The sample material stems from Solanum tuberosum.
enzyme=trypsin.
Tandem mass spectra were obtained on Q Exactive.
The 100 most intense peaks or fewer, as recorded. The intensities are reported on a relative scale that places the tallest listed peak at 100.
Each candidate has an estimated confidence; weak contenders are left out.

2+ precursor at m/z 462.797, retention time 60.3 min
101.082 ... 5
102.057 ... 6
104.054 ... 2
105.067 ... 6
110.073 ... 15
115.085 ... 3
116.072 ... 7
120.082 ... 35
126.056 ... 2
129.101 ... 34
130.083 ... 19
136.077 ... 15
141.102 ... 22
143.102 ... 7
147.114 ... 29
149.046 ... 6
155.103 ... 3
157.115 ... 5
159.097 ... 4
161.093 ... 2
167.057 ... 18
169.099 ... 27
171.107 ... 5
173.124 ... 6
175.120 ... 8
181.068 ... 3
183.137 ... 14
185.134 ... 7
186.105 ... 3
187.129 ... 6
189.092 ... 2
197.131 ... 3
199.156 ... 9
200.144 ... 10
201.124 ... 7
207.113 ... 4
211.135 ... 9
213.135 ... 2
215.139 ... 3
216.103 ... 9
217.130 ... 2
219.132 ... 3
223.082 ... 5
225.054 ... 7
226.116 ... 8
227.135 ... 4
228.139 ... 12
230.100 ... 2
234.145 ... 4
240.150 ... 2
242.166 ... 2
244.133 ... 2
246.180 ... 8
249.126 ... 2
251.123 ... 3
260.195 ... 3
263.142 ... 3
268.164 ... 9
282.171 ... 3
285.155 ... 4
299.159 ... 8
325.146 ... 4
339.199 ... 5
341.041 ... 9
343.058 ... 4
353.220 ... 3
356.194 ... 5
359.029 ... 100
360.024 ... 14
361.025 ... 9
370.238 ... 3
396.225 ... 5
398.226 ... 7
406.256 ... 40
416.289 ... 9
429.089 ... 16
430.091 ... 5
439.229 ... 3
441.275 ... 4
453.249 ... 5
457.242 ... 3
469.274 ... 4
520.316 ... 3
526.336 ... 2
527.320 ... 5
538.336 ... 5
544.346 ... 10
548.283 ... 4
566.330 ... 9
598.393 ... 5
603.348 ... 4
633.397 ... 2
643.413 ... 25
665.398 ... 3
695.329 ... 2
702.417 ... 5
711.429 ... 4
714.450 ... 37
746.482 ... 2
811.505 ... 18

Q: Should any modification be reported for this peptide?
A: No, none.

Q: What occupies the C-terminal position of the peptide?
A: It is lysine (K).

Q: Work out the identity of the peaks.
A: 147.114 is y1, 246.180 is y2, 416.289 is y4, 544.346 is y5, 643.413 is y6, 714.450 is y7, 811.505 is y8, 406.256 is y8(2+), 566.330 is b6, 129.101 is y1-18, 527.320 is y5-17, 538.336 is a6, 268.164 is internal PAV, 285.155 is internal VQG, 356.194 is internal AVQG, 396.225 is internal PAVQ, 453.249 is internal PAVQG

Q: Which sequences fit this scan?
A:
- IPAVQGLVK 0.99